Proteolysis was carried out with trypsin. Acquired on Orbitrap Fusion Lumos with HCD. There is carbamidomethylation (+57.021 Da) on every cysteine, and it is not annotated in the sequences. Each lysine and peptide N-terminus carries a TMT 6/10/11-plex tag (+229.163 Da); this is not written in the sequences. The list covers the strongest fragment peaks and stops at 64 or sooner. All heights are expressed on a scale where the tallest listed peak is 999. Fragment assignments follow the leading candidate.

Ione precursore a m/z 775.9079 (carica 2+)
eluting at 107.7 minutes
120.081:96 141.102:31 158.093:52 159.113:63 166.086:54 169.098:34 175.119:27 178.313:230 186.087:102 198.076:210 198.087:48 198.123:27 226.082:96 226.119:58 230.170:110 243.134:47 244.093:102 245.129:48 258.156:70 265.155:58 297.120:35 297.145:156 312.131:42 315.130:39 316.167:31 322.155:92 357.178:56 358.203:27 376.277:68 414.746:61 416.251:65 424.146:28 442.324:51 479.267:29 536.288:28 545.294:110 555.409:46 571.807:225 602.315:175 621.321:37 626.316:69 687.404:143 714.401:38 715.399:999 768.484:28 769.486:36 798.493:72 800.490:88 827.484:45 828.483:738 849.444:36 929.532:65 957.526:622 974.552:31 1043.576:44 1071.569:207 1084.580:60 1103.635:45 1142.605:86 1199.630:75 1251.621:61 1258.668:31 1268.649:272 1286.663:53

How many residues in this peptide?
Residues: 12.

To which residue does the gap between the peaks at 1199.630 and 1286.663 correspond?
That is a gap of 87.033, so it matches serine (S) (residue mass 87.032).

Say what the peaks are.
mz,ion
166.086,y1
265.155,y2
416.251,b1
545.294,b2
602.315,b3
715.399,b4
828.483,b5
957.526,b6
1071.569,b7
1142.605,b8
1199.630,b9
1286.663,b10
1268.649,b10-H2O
687.404,a4
800.490,a5
929.532,a6
1043.576,a7
1258.668,a10
158.093,internal NA-CO
186.087,internal NA
226.082,internal EN-H2O
243.134,internal IE
244.093,internal EN
297.120,internal ENA-H2O
315.130,internal ENA
357.178,internal IEN
120.081,immonium F
230.170,whole tag

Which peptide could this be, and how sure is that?
WEGLIENAGSVF
Reliability: confident
Other contenders: n/a

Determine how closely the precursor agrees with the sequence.
The calculated m/z is 775.9063, so the error is +2.1 ppm.